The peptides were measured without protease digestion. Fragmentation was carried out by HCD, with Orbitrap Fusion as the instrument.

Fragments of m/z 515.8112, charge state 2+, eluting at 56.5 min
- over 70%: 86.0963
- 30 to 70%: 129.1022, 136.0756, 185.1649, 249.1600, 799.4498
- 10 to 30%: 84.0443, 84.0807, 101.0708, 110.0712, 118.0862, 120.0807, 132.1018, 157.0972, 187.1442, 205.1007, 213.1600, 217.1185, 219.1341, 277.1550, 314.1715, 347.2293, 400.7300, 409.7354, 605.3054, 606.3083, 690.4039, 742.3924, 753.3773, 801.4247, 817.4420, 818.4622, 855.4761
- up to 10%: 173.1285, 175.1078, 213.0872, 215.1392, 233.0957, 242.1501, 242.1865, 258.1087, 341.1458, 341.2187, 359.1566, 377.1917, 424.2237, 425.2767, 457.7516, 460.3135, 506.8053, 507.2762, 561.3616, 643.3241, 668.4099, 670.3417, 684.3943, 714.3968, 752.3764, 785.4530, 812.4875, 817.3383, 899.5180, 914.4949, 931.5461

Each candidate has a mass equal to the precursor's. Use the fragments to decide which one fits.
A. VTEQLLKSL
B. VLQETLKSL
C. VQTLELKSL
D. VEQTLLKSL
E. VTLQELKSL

B fits best. Ion types: b and y; matched: 8 for A, 14 for B, 8 for C, 8 for D and 8 for E.

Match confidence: very strong, 99%
Marked peaks: imm. L/I 86.0963; a2+ 185.1649; y7+ 818.4622; imm. Q 101.0708; b2+ 213.1600; y2+ 219.1341; y6+ 690.4039; y3+ 347.2293; y7++ 409.7354; imm. K-NH3 84.0807; imm. E-H2O 84.0443; y1+ 132.1018; y7-H2O++ 400.7300; prec-H2O++ 506.8053; y5+ 561.3616; b3+ 341.2187; b6+ 684.3943; b7+ 812.4875; QET-H2O internal 341.1458; y8+ 931.5461; b8+ 899.5180; QET internal 359.1566; y4+ 460.3135
Further peaks fit a co-eluting peptide: YLFPGHPPT (2+), giving y2+ 217.1185; b2+ 277.1550; y3+ 314.1715; b3+ 424.2237; y6+ 605.3054; y7+ 752.3764